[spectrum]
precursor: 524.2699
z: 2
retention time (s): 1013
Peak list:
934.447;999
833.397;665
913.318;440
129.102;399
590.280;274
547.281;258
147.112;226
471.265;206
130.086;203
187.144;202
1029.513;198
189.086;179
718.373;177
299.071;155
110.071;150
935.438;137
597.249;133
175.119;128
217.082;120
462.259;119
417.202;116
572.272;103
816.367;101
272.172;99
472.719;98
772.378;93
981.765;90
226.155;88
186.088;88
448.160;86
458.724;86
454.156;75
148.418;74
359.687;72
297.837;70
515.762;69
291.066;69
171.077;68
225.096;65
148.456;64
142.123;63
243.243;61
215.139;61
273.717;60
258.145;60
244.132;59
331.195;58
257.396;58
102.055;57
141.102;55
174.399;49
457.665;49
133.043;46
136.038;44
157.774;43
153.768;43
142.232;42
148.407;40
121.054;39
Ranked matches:
- LTDKENAEK - 99%
PTMs: none | Elemental formula: C43H74N12O18 | Explained intensity: 54% | Bonds covered: 6 of 8 | Order taken from the database: E5-A7
Annotated peaks: y1+ = 147.112; y5+ = 590.280; y6+ = 718.373; y6++ = 359.687; y7+ = 833.397; y7++ = 417.202; y8+ = 934.447; b2+ = 215.139; b7+ = 772.378; y1-H2O+ = 129.102; y1-NH3+ = 130.086; y2-H2O+ = 258.145; y5-H2O+ = 572.272; y7-NH3+ = 816.367; y8-H2O++ = 458.724; a2+ = 187.144; parent-NH3++ = 515.762; int NA = 186.088; int TD-CO = 189.086; int TD = 217.082; imm E = 102.055

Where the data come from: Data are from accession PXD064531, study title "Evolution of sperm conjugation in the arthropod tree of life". Sample details: organism: Cuerna striata; material: spermatostyles (pooled from several males); extract: SDS-PAGE gel slice, in-gel tryptic digest; fraction: gel slice 3. The digesting enzyme was trypsin. Acquired on Orbitrap Fusion Lumos.